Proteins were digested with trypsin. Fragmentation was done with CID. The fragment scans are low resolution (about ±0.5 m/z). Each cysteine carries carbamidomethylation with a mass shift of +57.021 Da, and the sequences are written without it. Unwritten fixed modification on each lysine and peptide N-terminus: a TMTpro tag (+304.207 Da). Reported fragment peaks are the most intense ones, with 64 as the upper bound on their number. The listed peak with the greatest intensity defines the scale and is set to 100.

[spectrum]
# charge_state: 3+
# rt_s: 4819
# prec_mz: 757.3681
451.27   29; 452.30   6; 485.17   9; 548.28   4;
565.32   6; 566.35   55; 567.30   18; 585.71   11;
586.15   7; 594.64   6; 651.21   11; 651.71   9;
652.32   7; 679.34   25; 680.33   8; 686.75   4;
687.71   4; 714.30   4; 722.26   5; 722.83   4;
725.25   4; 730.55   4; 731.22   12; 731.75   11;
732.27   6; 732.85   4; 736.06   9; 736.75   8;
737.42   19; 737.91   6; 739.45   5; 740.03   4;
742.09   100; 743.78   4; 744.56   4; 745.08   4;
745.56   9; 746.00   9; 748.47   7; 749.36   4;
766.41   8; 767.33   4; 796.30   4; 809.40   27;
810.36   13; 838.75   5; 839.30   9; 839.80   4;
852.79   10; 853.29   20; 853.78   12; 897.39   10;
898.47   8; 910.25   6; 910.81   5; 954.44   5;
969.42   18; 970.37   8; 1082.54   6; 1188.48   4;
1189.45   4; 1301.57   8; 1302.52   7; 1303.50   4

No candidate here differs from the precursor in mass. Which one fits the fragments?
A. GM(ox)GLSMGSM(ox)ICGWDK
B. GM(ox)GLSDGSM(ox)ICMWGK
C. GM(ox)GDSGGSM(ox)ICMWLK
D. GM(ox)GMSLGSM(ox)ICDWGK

Answer: A
The b and y ions that match come to 15 for A, 7 for B, 7 for C and 13 for D.

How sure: good
Ion assignments:
451.27: y1
452.30: y1 13C
485.17: y5++
566.35: y2
567.30: y2 13C
585.71: b9-H2O++
651.21: b10++
679.34: b4
680.33: b4 13C
722.26: b11-H2O++
731.22: b11++
766.41: b5
767.33: b5 13C
796.30: y11++
809.40: y4
810.36: y4 13C
852.79: b13++ or y12++
897.39: b6
954.44: b7
969.42: y5
970.37: y5 13C
1082.54: y6
1188.48: b9
1301.57: b10
1302.52: b10 13C